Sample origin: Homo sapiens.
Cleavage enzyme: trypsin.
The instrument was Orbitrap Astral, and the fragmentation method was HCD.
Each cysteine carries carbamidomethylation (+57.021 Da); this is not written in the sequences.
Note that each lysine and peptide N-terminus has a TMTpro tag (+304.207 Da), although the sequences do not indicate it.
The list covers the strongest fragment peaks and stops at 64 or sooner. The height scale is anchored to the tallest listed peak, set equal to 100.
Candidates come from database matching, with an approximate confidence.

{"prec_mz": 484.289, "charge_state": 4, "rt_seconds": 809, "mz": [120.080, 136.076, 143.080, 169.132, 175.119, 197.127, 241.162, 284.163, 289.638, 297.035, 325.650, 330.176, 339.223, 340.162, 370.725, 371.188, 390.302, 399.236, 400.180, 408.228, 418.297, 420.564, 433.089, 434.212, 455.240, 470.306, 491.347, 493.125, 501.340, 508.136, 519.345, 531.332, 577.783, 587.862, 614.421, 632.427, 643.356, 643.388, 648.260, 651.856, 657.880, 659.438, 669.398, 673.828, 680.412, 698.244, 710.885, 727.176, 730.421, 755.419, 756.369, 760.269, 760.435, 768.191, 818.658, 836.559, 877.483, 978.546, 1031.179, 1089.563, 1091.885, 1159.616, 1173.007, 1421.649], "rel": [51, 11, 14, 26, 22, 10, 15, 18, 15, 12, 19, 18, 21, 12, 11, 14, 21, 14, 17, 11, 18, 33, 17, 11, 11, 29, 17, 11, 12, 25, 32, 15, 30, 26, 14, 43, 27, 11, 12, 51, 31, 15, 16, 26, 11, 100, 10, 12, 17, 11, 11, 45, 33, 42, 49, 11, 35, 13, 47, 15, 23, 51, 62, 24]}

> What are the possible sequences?
ITIPVQTFSNLQIR (secure)

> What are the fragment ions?
ion	m/z
y1	175.119
y5	643.388
y6	730.421
y7	877.483
y8	978.546
y11++	651.856
b1	418.297
b2	519.345
b3	632.427
y3-NH3	399.236
y9-NH3	1089.563
y11-NH3++	643.356
b2-H2O	501.340
b3-H2O	614.421
a1	390.302
a2	491.347
imm(F)	120.080

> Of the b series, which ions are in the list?
b1, b2 and b3.

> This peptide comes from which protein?
Glial fibrillary acidic protein (GFAP, P14136), residues 377 to 390.

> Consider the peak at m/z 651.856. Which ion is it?
m/z 651.856, ion y11++, the last 11 residues (PVQTFSNLQIR), charge 2+.

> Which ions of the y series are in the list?
y1, y5, y6, y7, y8 and y11.